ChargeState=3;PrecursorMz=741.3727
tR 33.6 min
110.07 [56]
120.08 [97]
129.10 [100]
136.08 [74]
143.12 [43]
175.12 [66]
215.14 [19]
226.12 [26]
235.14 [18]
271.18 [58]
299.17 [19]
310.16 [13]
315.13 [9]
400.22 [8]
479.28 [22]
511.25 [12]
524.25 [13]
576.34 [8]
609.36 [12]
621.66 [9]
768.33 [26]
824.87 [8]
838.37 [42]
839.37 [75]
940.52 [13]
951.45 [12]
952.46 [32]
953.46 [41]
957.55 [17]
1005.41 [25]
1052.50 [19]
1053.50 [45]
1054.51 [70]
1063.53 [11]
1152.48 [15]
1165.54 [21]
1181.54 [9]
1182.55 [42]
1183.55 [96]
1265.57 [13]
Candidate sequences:
1) IMDRMENDFLPSLELSRR, weak
Neutral mass: 2221.096 Da
Annotation:
m/z 120.08: imm(F)
m/z 175.12: y1
m/z 479.28: y8++
m/z 609.36: y10++
m/z 621.66: y15+++
m/z 940.52: y8-NH3
m/z 957.55: y8
m/z 1005.41: b8
m/z 1152.48: b9
m/z 1265.57: b10

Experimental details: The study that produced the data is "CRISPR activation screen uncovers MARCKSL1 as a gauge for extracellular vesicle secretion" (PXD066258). The material is from Homo sapiens. TurboID streptavidin pull-down gel bands; reduction, alkylation, in-gel trypsin digestion. The protease used was trypsin. Method used for fragmentation: HCD.